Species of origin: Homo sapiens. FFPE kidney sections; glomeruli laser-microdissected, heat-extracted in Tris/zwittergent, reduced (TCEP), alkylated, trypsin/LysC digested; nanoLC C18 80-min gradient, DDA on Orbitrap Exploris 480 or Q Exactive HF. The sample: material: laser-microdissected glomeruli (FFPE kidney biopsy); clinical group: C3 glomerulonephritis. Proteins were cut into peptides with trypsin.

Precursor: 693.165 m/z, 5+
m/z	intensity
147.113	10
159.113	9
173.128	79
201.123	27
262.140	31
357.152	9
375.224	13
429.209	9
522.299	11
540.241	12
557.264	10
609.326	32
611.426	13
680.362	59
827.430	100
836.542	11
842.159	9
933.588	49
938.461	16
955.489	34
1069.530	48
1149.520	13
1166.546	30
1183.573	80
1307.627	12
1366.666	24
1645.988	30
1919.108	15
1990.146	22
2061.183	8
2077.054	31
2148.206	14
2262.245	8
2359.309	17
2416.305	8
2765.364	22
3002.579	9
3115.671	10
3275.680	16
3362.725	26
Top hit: VSC[Carbamidomethyl]ISSHGAFGPNSAAC[Carbamidomethyl]LPSRFPKPPQPIILR
Assignment confidence: 0.90
Formula: C154H245N45O42S2
Backbone bonds with an ion: 15 of 31
From protein: Laminin subunit alpha-5 (LAMA5, O15230)
Protein's organism: Homo sapiens
Precursor neutral mass: 3460.789 Da
Ion assignments:
147.113	10	none
159.113	9	a2
173.128	79	none
201.123	27	none
262.140	31	none
357.152	9	none
375.224	13	none
429.209	9	none
522.299	11	none
540.241	12	none
557.264	10	none
609.326	32	none
611.426	13	y5
680.362	59	none
827.430	100	none
836.542	11	y7
842.159	9	none
933.588	49	y8
938.461	16	none
955.489	34	none
1069.530	48	none
1149.520	13	none
1166.546	30	none
1183.573	80	none
1307.627	12	none
1366.666	24	none
1645.988	30	y14
1919.108	15	y16
1990.146	22	y17
2061.183	8	y18
2077.054	31	none
2148.206	14	y19
2262.245	8	y20
2359.309	17	y21
2416.305	8	y22
2765.364	22	none
3002.579	9	y28
3115.671	10	y29
3275.680	16	y30
3362.725	26	y31
Probable co-eluting peptide: SLNNQFASFIDK (2+, m/z 692.35): y1 147.113, b2 201.123, y2 262.140, y3 375.224, b4 429.209, b5 557.264, y5 609.326, y6 680.362, y7 827.430, y8 955.489, y9 1069.530, y10 1183.573